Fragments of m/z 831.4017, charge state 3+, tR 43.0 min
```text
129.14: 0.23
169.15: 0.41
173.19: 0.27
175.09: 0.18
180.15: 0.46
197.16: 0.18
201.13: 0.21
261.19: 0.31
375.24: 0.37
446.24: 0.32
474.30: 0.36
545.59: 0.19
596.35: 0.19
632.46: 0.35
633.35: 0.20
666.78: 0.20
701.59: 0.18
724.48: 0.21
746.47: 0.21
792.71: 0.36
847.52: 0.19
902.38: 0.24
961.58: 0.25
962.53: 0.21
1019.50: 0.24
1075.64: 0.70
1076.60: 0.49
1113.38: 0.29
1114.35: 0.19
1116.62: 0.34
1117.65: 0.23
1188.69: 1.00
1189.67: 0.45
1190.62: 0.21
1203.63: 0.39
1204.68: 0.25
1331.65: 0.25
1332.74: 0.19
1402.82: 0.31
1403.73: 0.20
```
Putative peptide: VPATGTYSIEAAGASGGYDKFSGASK
Confidence in the match: 90%
Also possible: none
Formula: C109H166N28O39
Error: -1.4 ppm
Matched intensity: 36%
Backbone bonds with an ion: 10 of 25
Species: Exaiptasia diaphana
Peak identities: 596.35 y6, 724.48 y7, 1116.62 y11, 1203.63 y12, 1331.65 y14, 666.78 y14^2, 1402.82 y15, 902.38 y19^2, 1113.38 y23^2, 197.16 b2, 1019.50 b10, 129.14 y1-H2O, 169.15 a2, 1117.65 y11 M+1, 1204.68 y12 M+1, 1332.74 y14 M+1, 1403.73 y15 M+1

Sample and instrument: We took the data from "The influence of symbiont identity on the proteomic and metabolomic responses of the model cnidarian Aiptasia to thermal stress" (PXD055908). The origin of the sample is Exaiptasia diaphana. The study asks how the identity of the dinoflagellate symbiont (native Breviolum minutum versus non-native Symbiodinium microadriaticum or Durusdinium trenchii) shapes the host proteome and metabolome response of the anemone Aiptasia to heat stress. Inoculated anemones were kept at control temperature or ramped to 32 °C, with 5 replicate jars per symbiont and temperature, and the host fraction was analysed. Conditions of this sample: material: host tissue fraction (symbionts removed). Enzyme: trypsin. Spectra were acquired by HCD fragmentation; the instrument was Orbitrap Fusion Lumos. Low-resolution MS/MS; allow 0.5 m/z on fragment masses.